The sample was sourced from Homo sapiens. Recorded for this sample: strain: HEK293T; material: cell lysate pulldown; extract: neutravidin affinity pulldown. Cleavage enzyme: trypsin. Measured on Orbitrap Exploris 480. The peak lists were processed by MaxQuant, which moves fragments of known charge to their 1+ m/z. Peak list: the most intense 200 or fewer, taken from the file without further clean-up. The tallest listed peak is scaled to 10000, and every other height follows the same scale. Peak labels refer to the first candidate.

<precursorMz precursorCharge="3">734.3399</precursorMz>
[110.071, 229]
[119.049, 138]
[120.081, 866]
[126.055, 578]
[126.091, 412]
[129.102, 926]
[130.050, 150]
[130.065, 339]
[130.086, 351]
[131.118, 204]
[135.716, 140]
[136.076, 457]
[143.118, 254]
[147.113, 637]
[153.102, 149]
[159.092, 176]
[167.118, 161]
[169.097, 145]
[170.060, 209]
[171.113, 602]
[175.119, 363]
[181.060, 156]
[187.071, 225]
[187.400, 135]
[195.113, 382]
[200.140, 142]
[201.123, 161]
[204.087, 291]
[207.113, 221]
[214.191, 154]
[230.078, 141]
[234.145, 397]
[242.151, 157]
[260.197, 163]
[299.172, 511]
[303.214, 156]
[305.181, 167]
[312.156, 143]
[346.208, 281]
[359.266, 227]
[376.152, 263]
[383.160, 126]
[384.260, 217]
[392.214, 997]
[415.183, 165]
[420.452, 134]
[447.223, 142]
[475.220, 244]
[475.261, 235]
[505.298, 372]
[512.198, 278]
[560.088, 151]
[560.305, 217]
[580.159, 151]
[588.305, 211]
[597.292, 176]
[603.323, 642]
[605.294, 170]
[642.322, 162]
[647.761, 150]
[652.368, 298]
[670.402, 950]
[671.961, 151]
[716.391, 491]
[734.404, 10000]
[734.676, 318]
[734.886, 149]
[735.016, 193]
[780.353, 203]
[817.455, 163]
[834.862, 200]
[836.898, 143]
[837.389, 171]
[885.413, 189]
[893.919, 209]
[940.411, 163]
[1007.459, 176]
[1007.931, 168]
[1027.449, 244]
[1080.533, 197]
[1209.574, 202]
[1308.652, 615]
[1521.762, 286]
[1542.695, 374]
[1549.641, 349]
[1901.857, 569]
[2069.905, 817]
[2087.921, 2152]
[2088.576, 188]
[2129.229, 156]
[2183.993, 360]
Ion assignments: none made
Best candidate: no confident match